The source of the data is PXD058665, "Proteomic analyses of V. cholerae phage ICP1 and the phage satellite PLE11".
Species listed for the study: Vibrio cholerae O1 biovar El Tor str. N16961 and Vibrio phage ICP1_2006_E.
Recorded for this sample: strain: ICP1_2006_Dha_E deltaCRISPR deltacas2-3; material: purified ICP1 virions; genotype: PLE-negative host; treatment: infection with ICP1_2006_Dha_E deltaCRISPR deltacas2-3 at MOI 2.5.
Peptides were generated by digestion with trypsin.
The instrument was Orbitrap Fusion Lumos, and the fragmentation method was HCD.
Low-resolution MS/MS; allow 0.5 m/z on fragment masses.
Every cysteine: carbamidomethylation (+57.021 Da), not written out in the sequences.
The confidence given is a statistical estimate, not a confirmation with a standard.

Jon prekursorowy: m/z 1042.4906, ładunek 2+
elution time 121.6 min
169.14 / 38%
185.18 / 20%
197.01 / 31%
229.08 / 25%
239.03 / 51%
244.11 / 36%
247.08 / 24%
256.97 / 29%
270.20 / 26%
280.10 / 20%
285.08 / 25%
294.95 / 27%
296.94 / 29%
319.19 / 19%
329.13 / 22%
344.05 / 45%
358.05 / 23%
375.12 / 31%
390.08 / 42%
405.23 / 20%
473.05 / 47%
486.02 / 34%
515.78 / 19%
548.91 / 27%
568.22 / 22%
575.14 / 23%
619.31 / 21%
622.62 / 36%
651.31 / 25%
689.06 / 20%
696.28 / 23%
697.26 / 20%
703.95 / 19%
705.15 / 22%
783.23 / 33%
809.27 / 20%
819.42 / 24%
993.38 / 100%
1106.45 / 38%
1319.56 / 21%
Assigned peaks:
y5 548.91
y6 696.28
y7 783.23
y9 993.38
y10 1106.45
b2 247.08
b4 375.12
b2-18 229.08
a6 575.14
Rank 1: DMAGMPVM[+15.9949]ELPLSFMEAAK (0.55) or DMAGM[+15.9949]PVMELPLSFMEAAK (0.35)
Protein match: Uncharacterized protein ORF127 (ORF127, F1D1F0); Residues: 259-277